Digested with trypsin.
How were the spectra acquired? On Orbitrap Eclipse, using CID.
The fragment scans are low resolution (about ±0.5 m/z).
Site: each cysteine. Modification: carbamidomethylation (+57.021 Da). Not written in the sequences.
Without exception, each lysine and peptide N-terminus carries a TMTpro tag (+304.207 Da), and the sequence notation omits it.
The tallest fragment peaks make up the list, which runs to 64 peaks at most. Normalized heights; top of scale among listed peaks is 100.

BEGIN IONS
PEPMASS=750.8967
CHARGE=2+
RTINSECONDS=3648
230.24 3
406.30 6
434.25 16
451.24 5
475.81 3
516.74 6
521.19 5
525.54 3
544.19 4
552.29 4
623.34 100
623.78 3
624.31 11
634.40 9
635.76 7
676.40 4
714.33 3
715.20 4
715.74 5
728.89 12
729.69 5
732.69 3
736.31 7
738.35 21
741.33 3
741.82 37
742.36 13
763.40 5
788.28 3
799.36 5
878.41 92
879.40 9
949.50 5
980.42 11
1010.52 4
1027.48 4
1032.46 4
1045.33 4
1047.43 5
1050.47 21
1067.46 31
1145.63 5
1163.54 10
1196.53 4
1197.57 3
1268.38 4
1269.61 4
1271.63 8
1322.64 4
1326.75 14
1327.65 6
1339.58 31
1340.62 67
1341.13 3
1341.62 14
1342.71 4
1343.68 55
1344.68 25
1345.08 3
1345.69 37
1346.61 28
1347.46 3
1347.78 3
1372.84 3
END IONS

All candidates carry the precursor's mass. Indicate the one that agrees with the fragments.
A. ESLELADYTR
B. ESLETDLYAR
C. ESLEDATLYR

ESLEDATLYR, option C. Matched b and y ions per candidate: 8 for A, 8 for B and 15 for C.

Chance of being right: 99%
Peak assignments:
- a1, 406.30
- b1, 434.25
- y3, 451.24
- b2, 521.19
- y4, 552.29
- y5, 623.34
- b3, 634.40
- y6, 738.35
- prec-H2O^2+, 741.82
- b4, 763.40
- b5, 878.41
- b5 isotope, 879.40
- b6, 949.50
- y8, 980.42
- b7-H2O, 1032.46
- b7, 1050.47
- y9, 1067.46
- b8-H2O, 1145.63
- b8, 1163.54
- b9, 1326.75
- b9 isotope, 1327.65